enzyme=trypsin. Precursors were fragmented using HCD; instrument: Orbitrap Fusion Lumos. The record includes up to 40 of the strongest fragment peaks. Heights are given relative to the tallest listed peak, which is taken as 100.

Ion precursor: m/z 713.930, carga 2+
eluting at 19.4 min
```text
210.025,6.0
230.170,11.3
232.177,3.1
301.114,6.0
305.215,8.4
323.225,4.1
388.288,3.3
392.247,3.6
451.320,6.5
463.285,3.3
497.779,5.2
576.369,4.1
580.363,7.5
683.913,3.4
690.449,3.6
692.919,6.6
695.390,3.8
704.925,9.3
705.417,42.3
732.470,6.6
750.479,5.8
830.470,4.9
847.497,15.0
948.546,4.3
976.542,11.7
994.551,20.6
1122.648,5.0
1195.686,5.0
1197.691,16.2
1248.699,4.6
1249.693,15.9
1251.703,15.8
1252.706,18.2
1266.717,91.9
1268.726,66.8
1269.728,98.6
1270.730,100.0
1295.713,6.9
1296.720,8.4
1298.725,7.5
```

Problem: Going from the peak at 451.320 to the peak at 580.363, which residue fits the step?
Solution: gap=129.043; residue=glutamate (E); residue mass=129.043

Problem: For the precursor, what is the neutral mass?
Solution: It comes to 1425.845 Da, via (m/z − 1.00728) × 2.

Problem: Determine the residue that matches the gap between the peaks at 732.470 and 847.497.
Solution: The step is 115.027; aspartate (D) has residue mass 115.027 and matches it.

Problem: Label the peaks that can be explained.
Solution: cleaved tag (305.215); b1 (392.247); y1 (451.320); b2 (463.285); b3 (576.369); y2 (580.363); y3 (695.390); prec-H2O(2+) (704.925); prec-NH3(2+) (705.417); b4 (732.470); b5-NH3 (830.470); b5 (847.497); a6 (948.546); b6 (976.542)

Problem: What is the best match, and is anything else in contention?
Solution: [TMTpro]-SALRDEK[TMTpro]
Reliability: high

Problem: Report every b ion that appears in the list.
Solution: b1, b2, b3, b4, b5 and b6.

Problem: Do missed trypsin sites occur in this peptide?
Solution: 1, namely after R4.